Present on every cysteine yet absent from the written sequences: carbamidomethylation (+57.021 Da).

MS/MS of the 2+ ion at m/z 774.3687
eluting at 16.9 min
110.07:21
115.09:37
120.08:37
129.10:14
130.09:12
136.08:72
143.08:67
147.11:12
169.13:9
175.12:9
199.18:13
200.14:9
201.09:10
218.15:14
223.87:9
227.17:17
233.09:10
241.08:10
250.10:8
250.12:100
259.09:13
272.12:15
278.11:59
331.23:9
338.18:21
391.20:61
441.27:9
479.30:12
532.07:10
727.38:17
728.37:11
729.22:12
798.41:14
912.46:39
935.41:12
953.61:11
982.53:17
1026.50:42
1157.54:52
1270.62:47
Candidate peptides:
* NYLMNNAFLEYR - 0.99
PTMs: none
Calculated monoisotopic mass: 1546.7238 Da
Cleavages seen: 8 of 11
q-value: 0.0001
Neutral mass: 1546.723 Da
Assigned peaks: immonium F = 120.08 | immonium Y = 136.08 | y1 = 175.12 | a2 = 250.12 | b2 = 278.11 | y2 = 338.18 | b3 = 391.20 | y5 = 727.38 | y6 = 798.41 | y7 = 912.46 | y8 = 1026.50 | y9 = 1157.54 | y10 = 1270.62

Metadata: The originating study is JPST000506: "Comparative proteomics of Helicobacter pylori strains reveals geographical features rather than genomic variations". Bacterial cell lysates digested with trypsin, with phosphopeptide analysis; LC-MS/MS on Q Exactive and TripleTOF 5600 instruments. The proteins were cleaved with trypsin.